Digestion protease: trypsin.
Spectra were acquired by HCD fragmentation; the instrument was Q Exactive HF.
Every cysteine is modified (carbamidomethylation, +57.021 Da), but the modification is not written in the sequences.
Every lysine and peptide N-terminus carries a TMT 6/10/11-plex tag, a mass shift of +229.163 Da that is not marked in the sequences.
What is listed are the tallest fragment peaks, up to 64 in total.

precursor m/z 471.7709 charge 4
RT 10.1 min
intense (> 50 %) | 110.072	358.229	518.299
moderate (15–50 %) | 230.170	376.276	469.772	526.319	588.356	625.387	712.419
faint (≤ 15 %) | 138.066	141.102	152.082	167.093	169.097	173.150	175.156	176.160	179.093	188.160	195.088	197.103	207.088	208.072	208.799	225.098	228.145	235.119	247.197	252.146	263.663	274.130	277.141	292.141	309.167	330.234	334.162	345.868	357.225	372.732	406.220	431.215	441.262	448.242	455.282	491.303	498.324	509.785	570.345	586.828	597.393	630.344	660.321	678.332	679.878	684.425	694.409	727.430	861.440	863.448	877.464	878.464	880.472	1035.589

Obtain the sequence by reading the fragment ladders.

The 4+ precursor ion, m/z 471.7709, has neutral mass 1883.054 Da.

Starting from water plus a proton (19.018), the y series reads from the C-terminus:
y1 376.276: +357.258 = K(+229.16)
y2 491.303: +115.027 = D
y3 588.356: +97.053 = P
y 1035.589: +447.233 = residues not identified by this step
From the end of the y ladder to the whole peptide (MH+): 848.47 = residues not identified by this step

b fragments, read from the N-terminus, starting with one proton (1.007):
b1 358.229: +357.222 = Q with the terminal +229.16
b2 455.282: +97.053 = P
b3 526.319: +71.037 = A
b4 625.387: +99.068 = V
b5 712.419: +87.032 = S

Between the cleavages of b 712.419 and y 1035.589, by the precursor mass: 137.06 = H

These steps get as far as QPAVSH{447.233}PDK, leaving the gaps open.

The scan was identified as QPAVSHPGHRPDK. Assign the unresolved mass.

The gap of 447.233 is PGHR, calculated 447.234.
Its calculated mass is 1883.053 Da, and the precursor gives 1883.054.

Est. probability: 99%
Matched peaks: 110.07 is imm H | 141.10 is int(PA-CO) | 167.09 is int(GH-CO) | 169.10 is int(PA) | 195.09 is int(GH) | 197.10 is int(SH-CO) | 207.09 is int(SH-H2O) | 225.10 is int(SH) | 230.17 is cleaved tag | 235.12 is int(HP) | 292.14 is int(HPG) | 330.23 is a1 | 345.87 is y7^3 | 358.23 is b1 | 372.73 is y4^2 | 376.28 is y1 | 441.26 is y5^2 | 448.24 is int(PGHR) | 455.28 is b2 | 469.77 is y6^2 | 491.30 is y2 | 498.32 is a3 | 509.79 is y7-NH3^2 | 518.30 is y7^2 | 526.32 is b3 | 570.35 is y3-H2O | 586.83 is y8^2 | 588.36 is y3 | 597.39 is a4 | 625.39 is b4 | 630.34 is y9^2 | 660.32 is int(PGHRPD) | 679.88 is y10^2 | 684.43 is a5 | 694.41 is b5-H2O | 712.42 is b5 | 727.43 is y4-NH3 | 1035.59 is y7